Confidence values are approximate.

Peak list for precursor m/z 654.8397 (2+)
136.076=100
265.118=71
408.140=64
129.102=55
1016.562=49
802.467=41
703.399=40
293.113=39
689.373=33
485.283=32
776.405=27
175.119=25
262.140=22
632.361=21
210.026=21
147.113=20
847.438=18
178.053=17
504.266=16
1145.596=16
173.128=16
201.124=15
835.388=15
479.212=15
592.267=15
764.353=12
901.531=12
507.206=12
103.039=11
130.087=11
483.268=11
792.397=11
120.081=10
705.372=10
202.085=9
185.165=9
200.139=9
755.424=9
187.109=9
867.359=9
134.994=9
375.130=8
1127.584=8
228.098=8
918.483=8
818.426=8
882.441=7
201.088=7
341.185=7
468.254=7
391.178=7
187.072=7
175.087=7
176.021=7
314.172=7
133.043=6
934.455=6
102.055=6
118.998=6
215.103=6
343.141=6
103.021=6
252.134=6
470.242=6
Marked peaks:
ion	m/z
y1 +K	147.113
y2 +D	262.140
y3 +E	391.178
y4 +L	504.266
y5 +K	632.361
y6 +A	703.399
y7 +V	802.467
y8 +V	901.531
y9 +D	1016.562
y10 +E	1145.596
b2 +YE	293.113
b3 +D	408.140
b4 +V	507.206
y1-H2O	129.102
y1-NH3	130.087
y10-H2O	1127.584
a2	265.118
a4	479.212
int(DV-CO)	187.109
int(AK)	200.139
int(DV)	215.103
int(DVV)	314.172
imm E	102.055
imm Y	136.076
Best hit: YEDVVAKLEDK, 99%
Elemental formula: C58H93N13O21
Calculated mass: 1307.6609 Da
Matched intensity: 58%
Bonds covered: 10 of 10
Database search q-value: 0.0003
From protein: Large ribosomal subunit protein uL13B (RPL16B, P26785)
Location: 148-158
Precursor neutral mass: 1307.665 Da
Residues whose order the peaks leave open: none

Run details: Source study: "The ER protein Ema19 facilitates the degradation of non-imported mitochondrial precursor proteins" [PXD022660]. The study covers Chlamydomonas reinhardtii and Saccharomyces cerevisiae. Sample conditions: material: cell lysate; medium: full medium with 2% glucose; extract: GFP-Trap co-immunoprecipitation, on-bead tryptic digest. The protease used was trypsin. Acquired on Q Exactive HF. Peaks come from MaxQuant's processed lists, in which most multiply charged fragments are given as 1+.